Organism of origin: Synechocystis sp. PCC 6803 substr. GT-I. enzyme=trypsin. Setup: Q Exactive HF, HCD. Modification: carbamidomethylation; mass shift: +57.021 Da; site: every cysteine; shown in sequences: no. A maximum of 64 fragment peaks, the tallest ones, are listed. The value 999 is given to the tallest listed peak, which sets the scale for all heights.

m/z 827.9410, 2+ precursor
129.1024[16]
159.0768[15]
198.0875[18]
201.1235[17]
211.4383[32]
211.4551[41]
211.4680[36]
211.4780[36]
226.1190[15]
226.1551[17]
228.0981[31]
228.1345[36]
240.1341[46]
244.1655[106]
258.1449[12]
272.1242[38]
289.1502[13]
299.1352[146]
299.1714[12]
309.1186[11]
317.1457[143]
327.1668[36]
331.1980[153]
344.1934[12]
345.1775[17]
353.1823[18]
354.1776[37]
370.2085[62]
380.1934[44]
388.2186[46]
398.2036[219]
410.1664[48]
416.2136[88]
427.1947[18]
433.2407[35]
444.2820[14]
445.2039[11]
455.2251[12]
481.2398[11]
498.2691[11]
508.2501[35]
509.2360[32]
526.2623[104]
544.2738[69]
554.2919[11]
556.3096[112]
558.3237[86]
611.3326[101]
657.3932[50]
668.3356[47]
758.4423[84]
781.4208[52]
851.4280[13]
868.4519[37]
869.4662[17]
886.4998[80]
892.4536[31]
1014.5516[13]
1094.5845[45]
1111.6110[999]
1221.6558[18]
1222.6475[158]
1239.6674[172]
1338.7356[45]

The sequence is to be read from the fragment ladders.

At charge 2+, a precursor m/z of 827.9410 gives a neutral mass of 1653.867 Da.

y series, read from the C-terminus, beginning at water plus a proton (19.018):
y2 244.1655: +225.1477 = a gap that fits K + P (order open)
y3 331.1980: +87.0325 = S
y4 444.2820: +113.0840 = L/I
y5 558.3237: +114.0417 = N
y6 657.3932: +99.0695 = V
y7 758.4423: +101.0491 = T
y8 886.4998: +128.0575 = Q
y9 1014.5516: +128.0518 = Q
y10 1111.6110: +97.0594 = P
y11 1239.6674: +128.0564 = Q
y12 1338.7356: +99.0682 = V
End of the y ladder to MH+: 316.14 = a gap that fits C(+57.02) + R (order open)

The b ions, taken from the N-terminus, build up from a proton (1.007):
b2 159.0768: +158.0695 = a gap that fits A + S, or G + T (order open)
b4 317.1457: +158.0689 = a gap that fits A + S, or G + T (order open)
b5 416.2136: +99.0679 = V
b6 544.2738: +128.0602 = Q

Sequence with mass gaps: [158.0695 Da][158.0689 Da]VQPQQTVNLS[225.1477 Da]. Each L may be isoleucine.

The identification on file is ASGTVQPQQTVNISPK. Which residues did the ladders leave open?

158.0695 = AS (calculated 158.069)
158.0689 = GT (calculated 158.069)
225.1477 = PK (calculated 225.148)
Whole peptide: calculated 1653.869 Da, measured 1653.867.

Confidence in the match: 99%
Assigned peaks:
mz,ion
129.1024,y1-H2O
159.0768,b2
198.0875,b3-H2O
201.1235,internal-TV
226.1190,internal-QP
226.1551,y2-H2O
228.1345,internal-VQ
240.1341,internal-GTV-H2O
244.1655,y2
258.1449,internal-GTV
289.1502,a4
299.1352,b4-H2O
317.1457,b4
331.1980,y3
345.1775,internal-SGTV
354.1776,internal-QPQ
388.2186,a5
398.2036,b5-H2O
416.2136,b5
444.2820,y4
455.2251,internal-PQQT
526.2623,b6-H2O
544.2738,b6
554.2919,internal-PQQTV
556.3096,y10++
558.3237,y5
611.3326,y11-H2O++
657.3932,y6
668.3356,internal-PQQTVN
758.4423,y7
869.4662,y8-NH3
886.4998,y8
1014.5516,y9
1094.5845,y10-NH3
1111.6110,y10
1221.6558,y11-H2O
1222.6475,y11-NH3
1239.6674,y11
1338.7356,y12